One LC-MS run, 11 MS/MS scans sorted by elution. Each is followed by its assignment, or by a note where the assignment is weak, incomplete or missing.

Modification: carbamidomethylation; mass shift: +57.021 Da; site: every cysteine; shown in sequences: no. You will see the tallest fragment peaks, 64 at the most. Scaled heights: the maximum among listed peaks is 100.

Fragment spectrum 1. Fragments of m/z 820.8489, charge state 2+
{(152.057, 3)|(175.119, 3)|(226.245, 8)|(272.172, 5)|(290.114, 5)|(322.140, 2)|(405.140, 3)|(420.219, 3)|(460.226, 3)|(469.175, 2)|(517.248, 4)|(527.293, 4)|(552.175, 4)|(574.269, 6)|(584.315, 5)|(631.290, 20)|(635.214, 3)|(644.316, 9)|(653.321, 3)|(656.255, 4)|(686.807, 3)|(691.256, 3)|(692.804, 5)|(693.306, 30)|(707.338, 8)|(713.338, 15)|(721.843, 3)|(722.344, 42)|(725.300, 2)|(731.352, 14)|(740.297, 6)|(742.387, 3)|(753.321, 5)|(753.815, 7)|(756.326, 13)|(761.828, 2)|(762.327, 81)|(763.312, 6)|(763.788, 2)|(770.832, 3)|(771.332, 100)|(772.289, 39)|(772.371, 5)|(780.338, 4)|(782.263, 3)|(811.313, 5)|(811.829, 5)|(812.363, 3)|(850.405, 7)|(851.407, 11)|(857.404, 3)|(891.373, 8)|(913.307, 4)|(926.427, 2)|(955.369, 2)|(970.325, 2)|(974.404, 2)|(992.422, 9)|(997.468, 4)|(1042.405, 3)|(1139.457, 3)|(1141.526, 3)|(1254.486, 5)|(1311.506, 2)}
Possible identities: {"LGSGSGSAS[Phospho]DSAGPSAPR": "75%", "LGSGSGS[Phospho]ASDSAGPSAPR": "10%"}
Peak identities (first sequence):
175.119,y1
272.172,y2
527.293,y5
584.315,y6
686.807,y16-H3PO4++
742.387,y8
857.404,y9
926.427,y10-H3PO4
997.468,y11-H3PO4
1141.526,y13-H3PO4

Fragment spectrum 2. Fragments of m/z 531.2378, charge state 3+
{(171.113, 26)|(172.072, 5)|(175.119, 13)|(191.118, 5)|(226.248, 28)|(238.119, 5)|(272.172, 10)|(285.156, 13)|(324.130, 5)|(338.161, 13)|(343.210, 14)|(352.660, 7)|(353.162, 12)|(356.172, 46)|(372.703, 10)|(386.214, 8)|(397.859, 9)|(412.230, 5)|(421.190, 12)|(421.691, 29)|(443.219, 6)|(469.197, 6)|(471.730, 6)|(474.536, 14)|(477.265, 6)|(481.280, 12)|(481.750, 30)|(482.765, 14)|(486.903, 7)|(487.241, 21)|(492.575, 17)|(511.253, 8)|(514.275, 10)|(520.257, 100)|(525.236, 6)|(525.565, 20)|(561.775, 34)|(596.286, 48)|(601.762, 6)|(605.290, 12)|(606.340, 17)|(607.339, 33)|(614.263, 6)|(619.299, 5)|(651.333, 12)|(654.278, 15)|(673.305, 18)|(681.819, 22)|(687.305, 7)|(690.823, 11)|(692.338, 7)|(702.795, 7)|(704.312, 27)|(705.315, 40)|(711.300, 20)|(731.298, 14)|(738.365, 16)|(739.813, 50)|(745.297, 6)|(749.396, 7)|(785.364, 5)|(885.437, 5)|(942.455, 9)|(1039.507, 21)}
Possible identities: {"LGNST[Phospho]PGFSHQNPR": "95%"}
Chemical formula: C64H99N22O24P
Precursor error: -1.5 ppm
Explained intensity: 46%
Peak identities:
171.113,b2
172.072,int GN
175.119,y1
272.172,y2
285.156,b3
386.214,y3
443.219,y7++
471.730,y8++
474.536,y12+++
511.253,y9-H2O++
514.275,y4
520.257,y9++
525.236,prec-H2O+++
525.565,prec-NH3+++
561.775,y10-H3PO4++
601.762,y10-H2O++
605.290,y11-H3PO4++
651.333,y5
654.278,y11++
690.823,y13-H3PO4++
702.795,y12-NH3++
711.300,y12++
731.298,y13-NH3++
738.365,y6
739.813,y13++
885.437,y7
942.455,y8
1039.507,y9

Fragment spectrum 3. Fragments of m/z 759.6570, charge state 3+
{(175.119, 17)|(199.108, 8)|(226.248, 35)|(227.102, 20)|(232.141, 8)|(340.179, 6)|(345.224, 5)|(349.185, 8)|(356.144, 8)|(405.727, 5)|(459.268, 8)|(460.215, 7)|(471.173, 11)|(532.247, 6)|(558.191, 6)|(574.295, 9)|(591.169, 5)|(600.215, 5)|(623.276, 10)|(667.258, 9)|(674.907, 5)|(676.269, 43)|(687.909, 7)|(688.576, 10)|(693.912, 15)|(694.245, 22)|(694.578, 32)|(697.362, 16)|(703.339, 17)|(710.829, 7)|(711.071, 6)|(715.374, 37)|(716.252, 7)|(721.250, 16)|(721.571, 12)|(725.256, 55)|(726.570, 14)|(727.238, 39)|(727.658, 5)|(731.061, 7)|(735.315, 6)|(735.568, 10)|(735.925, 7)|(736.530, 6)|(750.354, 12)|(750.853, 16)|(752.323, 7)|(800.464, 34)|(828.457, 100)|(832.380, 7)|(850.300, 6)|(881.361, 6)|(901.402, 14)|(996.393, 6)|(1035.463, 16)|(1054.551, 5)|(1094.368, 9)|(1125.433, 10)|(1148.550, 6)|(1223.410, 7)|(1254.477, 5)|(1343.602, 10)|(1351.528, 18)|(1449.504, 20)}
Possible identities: {"LRPSSSSIPEEDEEYTDS[Phospho]R": "65%", "LRPSSSSIPEEDEEYT[Phospho]DSR": "35%"}
Peak identities (first sequence):
175.119,y1
199.108,int PE-CO
227.102,int PE
349.185,b7-H2O++
356.144,int PEE
405.727,b8-H2O++
460.215,y4-H3PO4
471.173,int PEED
558.191,y4
600.215,int PEEDE
623.276,y5-H3PO4
676.269,y11-H3PO4++
697.362,b7-H2O
715.374,b7
716.252,y11-H2O++
721.250,y5
725.256,y11++
752.323,y6-H3PO4
800.464,a8
828.457,b8
850.300,y6
881.361,y7-H3PO4
996.393,y8-H3PO4
1054.551,b10
1094.368,y8
1125.433,y9-H3PO4
1223.410,y9
1254.477,y10-H3PO4
1351.528,y11-H3PO4
1449.504,y11

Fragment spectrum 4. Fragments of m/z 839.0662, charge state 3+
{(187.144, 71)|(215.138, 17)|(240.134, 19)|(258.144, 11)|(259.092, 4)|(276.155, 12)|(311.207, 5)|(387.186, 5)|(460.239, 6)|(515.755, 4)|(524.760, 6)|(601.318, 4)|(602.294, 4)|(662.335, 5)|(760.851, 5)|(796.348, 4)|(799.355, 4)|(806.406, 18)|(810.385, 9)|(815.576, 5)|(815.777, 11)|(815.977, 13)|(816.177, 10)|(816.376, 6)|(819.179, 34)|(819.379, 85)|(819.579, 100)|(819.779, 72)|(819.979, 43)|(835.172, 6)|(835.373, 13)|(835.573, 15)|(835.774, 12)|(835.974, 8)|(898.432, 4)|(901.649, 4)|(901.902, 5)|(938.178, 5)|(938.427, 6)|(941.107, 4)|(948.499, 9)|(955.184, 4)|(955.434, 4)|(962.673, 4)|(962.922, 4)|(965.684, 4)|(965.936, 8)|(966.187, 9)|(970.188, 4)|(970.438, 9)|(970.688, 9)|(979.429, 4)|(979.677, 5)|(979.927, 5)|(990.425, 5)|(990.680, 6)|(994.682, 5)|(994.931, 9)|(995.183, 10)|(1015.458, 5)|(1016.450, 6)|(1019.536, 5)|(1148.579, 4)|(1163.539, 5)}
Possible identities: {"S[Phospho]IKEETAGKDVEEAGSTTAVVADK": "60%"}
Peak identities:
311.207,b3-H3PO4
806.406,prec-H3PO4+++
948.499,y10
1019.536,y11
1148.579,y12

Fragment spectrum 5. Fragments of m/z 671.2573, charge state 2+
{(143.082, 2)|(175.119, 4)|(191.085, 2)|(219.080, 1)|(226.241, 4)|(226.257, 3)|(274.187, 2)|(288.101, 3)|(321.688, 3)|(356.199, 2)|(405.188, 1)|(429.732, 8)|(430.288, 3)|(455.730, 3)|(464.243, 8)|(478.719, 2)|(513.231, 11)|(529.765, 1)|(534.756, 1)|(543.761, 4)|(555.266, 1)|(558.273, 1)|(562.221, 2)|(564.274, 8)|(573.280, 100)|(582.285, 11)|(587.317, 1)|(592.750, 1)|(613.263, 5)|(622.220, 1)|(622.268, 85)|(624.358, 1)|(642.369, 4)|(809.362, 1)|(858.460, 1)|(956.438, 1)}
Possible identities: {"SMS[Phospho]FS[Phospho]PDRVR": "99%"}
Chemical formula: C49H82N16O22P2S
Precursor error: +1.1 ppm
Explained intensity: 47%
Peak identities:
175.119,y1
191.085,a2
219.080,b2
274.187,y2
288.101,b3-H3PO4
321.688,y5++
356.199,y6-H3PO4++
405.188,y6++
429.732,y7-H3PO4++
430.288,y3
478.719,y7++
513.231,y8-H3PO4++
562.221,y8++
622.268,prec-H3PO4++
624.358,y5-H2O
642.369,y5
809.362,y6
858.460,y7-H3PO4
956.438,y7

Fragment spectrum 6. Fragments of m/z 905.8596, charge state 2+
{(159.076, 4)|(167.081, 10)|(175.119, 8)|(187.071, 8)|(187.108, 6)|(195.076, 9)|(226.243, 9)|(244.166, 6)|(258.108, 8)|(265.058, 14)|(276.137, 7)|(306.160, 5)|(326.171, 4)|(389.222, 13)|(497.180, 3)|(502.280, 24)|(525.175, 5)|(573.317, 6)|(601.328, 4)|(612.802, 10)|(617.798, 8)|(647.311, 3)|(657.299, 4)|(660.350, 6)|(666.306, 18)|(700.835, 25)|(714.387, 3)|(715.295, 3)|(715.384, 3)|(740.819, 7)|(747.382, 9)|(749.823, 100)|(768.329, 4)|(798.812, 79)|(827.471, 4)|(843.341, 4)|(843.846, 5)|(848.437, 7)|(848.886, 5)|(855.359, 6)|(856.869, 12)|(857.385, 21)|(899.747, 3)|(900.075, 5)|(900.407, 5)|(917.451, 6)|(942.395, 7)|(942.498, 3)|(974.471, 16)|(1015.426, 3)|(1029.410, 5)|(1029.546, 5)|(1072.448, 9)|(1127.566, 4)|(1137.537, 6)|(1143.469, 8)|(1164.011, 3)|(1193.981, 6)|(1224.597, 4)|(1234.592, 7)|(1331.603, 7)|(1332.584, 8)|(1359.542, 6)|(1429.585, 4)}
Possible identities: {"DVPS[Phospho]PYGS[Phospho]TSSAPVMR": "95%"}
Chemical formula: C70H113N19O31P2S
Precursor error: +0.0 ppm
Explained intensity: 54%
Peak identities:
159.076,int SA
175.119,y1
187.108,a2
265.058,int PS[Phospho]
306.160,y2
502.280,y4
525.175,int PS[Phospho]PY
573.317,y5
617.798,y12-H3PO4++
660.350,y6
747.382,y7
749.823,y14-H3PO4++
798.812,y14++
848.437,y8
856.869,prec-H3PO4++
917.451,y9-H3PO4
974.471,y10-H3PO4
1015.426,y9
1072.448,y10
1137.537,y11-H3PO4
1234.592,y12-H3PO4

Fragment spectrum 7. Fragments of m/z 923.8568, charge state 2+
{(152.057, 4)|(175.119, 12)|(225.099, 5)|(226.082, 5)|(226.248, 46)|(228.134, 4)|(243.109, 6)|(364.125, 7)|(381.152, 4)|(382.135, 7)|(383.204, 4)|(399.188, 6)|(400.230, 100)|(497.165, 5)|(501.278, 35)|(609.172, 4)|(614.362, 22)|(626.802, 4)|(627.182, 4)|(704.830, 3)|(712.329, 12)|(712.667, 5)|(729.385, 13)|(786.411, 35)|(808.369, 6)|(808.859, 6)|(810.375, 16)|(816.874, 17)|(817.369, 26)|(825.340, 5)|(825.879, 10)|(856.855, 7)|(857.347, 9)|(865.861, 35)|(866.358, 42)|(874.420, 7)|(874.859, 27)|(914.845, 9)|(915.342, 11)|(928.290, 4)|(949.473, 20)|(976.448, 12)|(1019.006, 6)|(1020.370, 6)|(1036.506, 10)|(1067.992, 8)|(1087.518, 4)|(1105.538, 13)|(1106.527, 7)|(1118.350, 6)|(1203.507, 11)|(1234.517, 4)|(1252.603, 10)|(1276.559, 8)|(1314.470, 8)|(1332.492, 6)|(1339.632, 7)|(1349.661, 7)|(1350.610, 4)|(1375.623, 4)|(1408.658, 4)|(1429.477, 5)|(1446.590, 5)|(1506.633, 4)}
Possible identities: {"QNS[Phospho]SFS[Phospho]SYGDLTPQR": "95%"}
Chemical formula: C71H109N21O33P2
Precursor error: +1.0 ppm
Explained intensity: 45%
Peak identities:
175.119,y1
225.099,b2-H2O
226.082,b2-NH3
243.109,b2
383.204,y3-NH3
400.230,y3
501.278,y4
614.362,y5
626.802,y11-H3PO4++
627.182,b5-NH3
729.385,y6
786.411,y7
914.845,prec-H2O++
915.342,prec-NH3++
949.473,y8
1036.506,y9
1105.538,y10-H3PO4
1203.507,y10
1252.603,y11-H3PO4
1339.632,y12-H3PO4
1429.477,b12-H2O
1506.633,y13-H3PO4

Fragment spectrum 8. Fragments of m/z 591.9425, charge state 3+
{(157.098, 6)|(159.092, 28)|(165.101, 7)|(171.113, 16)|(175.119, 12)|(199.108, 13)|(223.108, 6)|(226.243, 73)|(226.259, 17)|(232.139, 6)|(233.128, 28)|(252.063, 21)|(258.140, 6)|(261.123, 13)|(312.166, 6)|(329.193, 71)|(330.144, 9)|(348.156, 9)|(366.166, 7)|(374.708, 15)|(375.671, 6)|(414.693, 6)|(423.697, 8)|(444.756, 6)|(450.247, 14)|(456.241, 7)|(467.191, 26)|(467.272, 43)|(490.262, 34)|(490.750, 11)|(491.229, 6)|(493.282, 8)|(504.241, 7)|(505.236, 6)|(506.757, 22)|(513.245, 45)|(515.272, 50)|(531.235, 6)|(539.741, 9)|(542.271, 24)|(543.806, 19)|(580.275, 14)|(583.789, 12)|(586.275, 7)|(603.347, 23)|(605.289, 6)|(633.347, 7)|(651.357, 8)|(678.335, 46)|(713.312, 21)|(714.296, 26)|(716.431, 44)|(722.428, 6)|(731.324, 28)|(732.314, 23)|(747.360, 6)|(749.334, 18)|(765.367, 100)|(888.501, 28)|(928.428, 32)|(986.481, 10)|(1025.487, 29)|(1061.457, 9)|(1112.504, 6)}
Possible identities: {"QRS[Phospho]IPSPYSYWPGR": "99%"}
Chemical formula: C78H113N22O24P
Precursor error: +1.2 ppm
Explained intensity: 55%
Peak identities:
159.092,imm W
165.101,y3++
175.119,y1
232.139,y2
233.128,int PY-CO
258.140,y4++
261.123,int PY
312.166,y3-NH3
329.193,y3
330.144,int SPY-H2O
348.156,int SPY
366.166,b6-H2O++
374.708,b7-H3PO4++
414.693,b7-H2O++
423.697,b7++
456.241,b8-H3PO4++
467.272,b4-H3PO4
504.241,y8-H2O++
513.245,y8++
515.272,y4
539.741,b9-H2O++
605.289,y10++
651.357,b6-H3PO4
678.335,y5
731.324,b6-H2O
732.314,b6-NH3
747.360,y6-H2O
749.334,b6
765.367,y6
928.428,y7
1025.487,y8

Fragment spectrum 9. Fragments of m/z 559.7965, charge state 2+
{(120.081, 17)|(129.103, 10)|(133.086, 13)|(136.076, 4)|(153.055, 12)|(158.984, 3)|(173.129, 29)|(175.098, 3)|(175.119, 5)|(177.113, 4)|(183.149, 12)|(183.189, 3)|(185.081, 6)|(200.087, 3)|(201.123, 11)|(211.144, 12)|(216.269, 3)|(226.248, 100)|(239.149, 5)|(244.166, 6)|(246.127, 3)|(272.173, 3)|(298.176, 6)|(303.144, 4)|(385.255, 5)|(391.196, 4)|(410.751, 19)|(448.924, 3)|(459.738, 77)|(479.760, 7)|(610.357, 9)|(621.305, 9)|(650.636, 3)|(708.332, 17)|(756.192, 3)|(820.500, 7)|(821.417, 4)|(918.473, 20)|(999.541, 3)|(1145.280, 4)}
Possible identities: {"SLPLSPLS[Phospho]PK": "95%"}
Chemical formula: C48H84N11O17P
Precursor error: +0.0 ppm
Explained intensity: 53%
Peak identities:
129.103,y1-H2O
173.129,a2
183.149,int LP-CO
201.123,b2
211.144,int LP
244.166,y2
298.176,b3
410.751,y8-H3PO4++
459.738,y8++
610.357,y6-H3PO4
621.305,y5
708.332,y6
820.500,y8-H3PO4
821.417,y7
918.473,y8

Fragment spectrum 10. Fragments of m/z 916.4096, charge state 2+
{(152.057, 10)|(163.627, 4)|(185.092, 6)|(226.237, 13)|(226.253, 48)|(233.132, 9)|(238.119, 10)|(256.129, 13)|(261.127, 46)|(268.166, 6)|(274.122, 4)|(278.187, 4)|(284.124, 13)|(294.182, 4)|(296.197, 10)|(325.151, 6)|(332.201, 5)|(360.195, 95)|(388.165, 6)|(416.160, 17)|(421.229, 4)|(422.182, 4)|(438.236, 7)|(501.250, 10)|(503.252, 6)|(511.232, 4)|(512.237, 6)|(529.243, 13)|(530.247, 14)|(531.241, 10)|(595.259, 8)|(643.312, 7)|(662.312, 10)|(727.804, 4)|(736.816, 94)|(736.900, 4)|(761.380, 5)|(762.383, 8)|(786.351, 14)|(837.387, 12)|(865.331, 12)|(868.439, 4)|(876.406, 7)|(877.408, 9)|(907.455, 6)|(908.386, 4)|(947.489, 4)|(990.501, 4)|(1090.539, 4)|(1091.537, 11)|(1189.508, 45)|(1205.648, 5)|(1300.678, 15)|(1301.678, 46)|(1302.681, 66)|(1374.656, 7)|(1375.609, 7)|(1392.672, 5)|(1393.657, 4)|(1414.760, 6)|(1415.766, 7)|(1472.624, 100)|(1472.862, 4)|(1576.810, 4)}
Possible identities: {"M[Oxidation]LVPGEPNIS[Phospho]YICSR": "70%", "M[Oxidation]LVPGEPNISY[Phospho]ICSR": "10%", "M[Oxidation]LVPGEPNISYICS[Phospho]R": "5%"}
Peak identities (first sequence):
233.132,a2
261.127,b2
274.122,int IC
284.124,int PGE
296.197,b3-CH4SO
332.201,a3
360.195,b3
422.182,y3
595.259,y9++
643.312,b6
727.804,y12-H2O++
736.816,y12++
786.351,y13++
837.387,b8-NH3
865.331,y6
1091.537,y9-H3PO4
1189.508,y9
1374.656,y12-H3PO4
1472.624,y12

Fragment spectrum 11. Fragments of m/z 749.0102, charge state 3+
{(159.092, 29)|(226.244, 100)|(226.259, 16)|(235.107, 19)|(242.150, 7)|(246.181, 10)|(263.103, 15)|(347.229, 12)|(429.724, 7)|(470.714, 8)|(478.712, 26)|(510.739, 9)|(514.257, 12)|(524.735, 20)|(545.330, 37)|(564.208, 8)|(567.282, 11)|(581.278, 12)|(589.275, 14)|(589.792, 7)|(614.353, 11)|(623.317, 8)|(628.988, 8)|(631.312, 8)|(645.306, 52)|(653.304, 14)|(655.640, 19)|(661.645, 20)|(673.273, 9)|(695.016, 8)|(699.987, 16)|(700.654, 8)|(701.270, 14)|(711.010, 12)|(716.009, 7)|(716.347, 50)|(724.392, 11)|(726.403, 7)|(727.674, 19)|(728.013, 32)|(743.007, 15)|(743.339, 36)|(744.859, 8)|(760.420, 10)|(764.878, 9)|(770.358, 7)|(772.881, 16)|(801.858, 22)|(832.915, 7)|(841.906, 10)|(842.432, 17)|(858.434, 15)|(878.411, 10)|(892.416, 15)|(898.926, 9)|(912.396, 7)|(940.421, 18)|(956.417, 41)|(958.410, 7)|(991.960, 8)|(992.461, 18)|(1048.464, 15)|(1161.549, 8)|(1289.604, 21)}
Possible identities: {"FDWDHPLHLQPM[Oxidation]S[Phospho]PTTVK": "99%"}
Chemical formula: C99H146N25O31PS
Precursor error: +0.6 ppm
Explained intensity: 61%
Peak identities:
159.092,imm W
235.107,a2
242.150,int LQ
246.181,y2
263.103,b2
347.229,y3
429.724,y8-H3PO4++
478.712,y8++
524.735,b8++
545.330,y5
564.208,b4
581.278,b9++
614.353,y6-H3PO4
645.306,b10++
661.645,y16+++
673.273,a5
699.987,y17+++
701.270,b5
716.347,prec-H3PO4+++
727.674,prec-CH4SO+++
728.013,prec-CH4SO+++ isotope
743.007,prec-H2O+++
743.339,prec-NH3+++
772.881,y13++
801.858,b13-H3PO4++
858.434,y8-H3PO4
892.416,y8-CH4SO
898.926,y15++
956.417,y8
991.960,y16++
1048.464,b8
1161.549,b9
1289.604,b10

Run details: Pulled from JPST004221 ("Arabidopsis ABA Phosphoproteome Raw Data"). The sample derives from Arabidopsis thaliana. Conditions of this sample: strain: Col-0; genotype: wild type; material: root; treatment: abscisic acid (ABA); dose: 50 µM; time: 0 min; extract: phosphopeptide enrichment (HAMMOC). Proteins were subjected to digestion with trypsin. Acquisition details: instrument Q Exactive, fragmentation HCD.